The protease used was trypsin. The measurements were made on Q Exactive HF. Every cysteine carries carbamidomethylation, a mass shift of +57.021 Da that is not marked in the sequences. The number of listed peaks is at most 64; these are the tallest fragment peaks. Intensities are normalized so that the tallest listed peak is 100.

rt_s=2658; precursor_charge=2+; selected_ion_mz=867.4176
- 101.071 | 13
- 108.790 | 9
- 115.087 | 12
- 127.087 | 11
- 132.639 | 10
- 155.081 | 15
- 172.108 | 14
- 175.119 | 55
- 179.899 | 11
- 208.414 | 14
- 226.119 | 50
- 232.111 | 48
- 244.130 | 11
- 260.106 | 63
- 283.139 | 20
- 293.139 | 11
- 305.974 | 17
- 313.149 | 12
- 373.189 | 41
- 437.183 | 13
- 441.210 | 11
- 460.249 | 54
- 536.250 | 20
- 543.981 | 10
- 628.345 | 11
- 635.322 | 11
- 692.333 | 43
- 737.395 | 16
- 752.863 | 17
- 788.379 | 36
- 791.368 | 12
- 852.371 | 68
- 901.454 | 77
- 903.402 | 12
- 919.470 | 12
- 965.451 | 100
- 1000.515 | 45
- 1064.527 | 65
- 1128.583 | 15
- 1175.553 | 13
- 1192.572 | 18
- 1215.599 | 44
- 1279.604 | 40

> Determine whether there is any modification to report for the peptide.
Yes - oxidation on M14.

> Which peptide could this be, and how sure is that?
TAGPQSQVLCGVVM[Oxidation]DR (99%)

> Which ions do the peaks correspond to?
* 965.45 = y8
* 901.45 = y8-CH4SO
* 852.37 = y7
* 1064.53 = y9
* 175.12 = y1
* 226.12 = internal-AGP
* 692.33 = y6
* 373.19 = internal-VLC
* 1279.60 = y11
* 536.25 = y4
* 283.14 = internal-GPQ
* 1192.57 = y10
* 752.86 = y13++
* 155.08 = b2-H2O
* 1128.58 = y10-CH4SO
* 101.07 = imm(Q)
* 1175.55 = y10-NH3
* 437.18 = y3
* 313.15 = internal-PQS
* 635.32 = y5
* 628.35 = y6-CH4SO
* 441.21 = internal-PQSQ

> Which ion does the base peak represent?
It is y8 at m/z 965.451: the last 8 residues (LCGVVMDR), charge 1+.

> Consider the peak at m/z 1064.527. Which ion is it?
The m/z 1064.527 peak is y9, meaning the last 9 residues (VLCGVVMDR), charge 1+.

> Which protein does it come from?
Alpha-adducin (ADD1, P35611), residues 516 to 531.